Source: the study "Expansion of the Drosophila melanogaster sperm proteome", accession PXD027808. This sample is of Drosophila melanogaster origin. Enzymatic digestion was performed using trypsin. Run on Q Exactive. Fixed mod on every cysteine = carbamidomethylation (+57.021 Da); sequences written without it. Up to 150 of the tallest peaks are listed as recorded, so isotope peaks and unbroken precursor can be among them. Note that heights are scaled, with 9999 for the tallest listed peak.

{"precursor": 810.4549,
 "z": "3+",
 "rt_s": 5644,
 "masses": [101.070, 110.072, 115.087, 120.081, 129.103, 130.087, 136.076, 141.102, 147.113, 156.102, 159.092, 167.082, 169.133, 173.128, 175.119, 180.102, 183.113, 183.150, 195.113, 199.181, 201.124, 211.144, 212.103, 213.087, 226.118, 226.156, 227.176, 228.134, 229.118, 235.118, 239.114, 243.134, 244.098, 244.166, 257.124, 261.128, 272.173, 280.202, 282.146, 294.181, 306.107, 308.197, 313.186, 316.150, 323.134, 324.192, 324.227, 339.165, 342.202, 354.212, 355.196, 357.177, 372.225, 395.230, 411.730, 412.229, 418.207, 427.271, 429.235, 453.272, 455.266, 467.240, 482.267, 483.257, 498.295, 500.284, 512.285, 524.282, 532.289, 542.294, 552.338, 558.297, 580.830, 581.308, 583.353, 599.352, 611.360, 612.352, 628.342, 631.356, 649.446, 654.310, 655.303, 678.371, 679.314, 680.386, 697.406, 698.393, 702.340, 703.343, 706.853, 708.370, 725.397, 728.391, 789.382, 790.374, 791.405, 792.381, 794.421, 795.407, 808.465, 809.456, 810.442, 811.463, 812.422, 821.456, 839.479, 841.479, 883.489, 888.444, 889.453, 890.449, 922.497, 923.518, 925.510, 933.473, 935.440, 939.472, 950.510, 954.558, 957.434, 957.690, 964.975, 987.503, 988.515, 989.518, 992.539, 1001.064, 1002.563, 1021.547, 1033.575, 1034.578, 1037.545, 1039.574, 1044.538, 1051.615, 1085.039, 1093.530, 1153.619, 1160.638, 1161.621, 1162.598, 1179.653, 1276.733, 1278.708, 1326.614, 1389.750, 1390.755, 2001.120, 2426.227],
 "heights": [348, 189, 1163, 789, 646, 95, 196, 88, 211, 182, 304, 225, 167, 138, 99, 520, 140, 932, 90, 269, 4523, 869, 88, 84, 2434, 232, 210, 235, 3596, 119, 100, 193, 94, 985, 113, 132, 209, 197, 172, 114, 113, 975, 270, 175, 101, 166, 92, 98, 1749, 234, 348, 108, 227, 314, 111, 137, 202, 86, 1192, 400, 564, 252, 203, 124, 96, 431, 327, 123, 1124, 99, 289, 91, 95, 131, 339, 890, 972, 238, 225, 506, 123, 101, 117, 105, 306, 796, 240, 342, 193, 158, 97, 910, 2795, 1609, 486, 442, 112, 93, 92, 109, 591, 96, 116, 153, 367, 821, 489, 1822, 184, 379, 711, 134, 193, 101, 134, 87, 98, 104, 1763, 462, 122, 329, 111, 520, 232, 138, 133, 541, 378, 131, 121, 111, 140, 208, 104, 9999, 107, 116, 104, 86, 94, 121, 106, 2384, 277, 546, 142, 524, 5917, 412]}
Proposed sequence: DILSPPIFGVNPQPLIEVQQPK
Conf.: secure
Alternatives: nothing close
Molecular formula: C113H181N27O32 | Matched intensity: 65% | Backbone bonds with an ion: 15 of 21 | Protein's organism: Drosophila melanogaster | Measured neutral mass: 2428.343 Da | Order not fixed by the main ion series: D1-I2, P5-F8, G9-V10, P12-Q13
Fragment annotation:
immonium Q: 101.070
immonium F: 120.081
y1-H2O: 129.103
y1-NH3: 130.087
y1: 147.113
int(PI-CO): 183.150
int(PP): 195.113
int(IL-CO): 199.181
a2: 201.124
int(PI): 211.144
int(NP): 212.103
int(PQ): 226.118
y2-H2O: 226.156
int(IL): 227.176
int(VQ): 228.134
b2: 229.118
int(IE): 243.134
y2: 244.166
int(QQ): 257.124
int(SPP): 282.146
int(PPI): 308.197
b3-H2O: 324.192
int(PLI): 324.227
int(EVQ-H2O): 339.165
b3: 342.202
y3-H2O: 354.212
y3-NH3: 355.196
int(EVQ): 357.177
y3: 372.225
int(LSPP): 395.230
int(FGVN): 418.207
b4: 429.235
int(PLIE): 453.272
int(PPIF): 455.266
y4-NH3: 483.257
y4: 500.284
int(PPIFG): 512.285
int(PLIEV): 552.338
y5: 599.352
int(PPIFGV): 611.360
int(PIFGVN): 628.342
y6: 728.391
y7: 841.479
b8: 883.489
b9-H2O: 922.497
y8: 954.558
y18-NH3++: 992.539
y18++: 1001.064
b10: 1039.574
y9: 1051.615
b11: 1153.619
y11: 1276.733
y18: 2001.120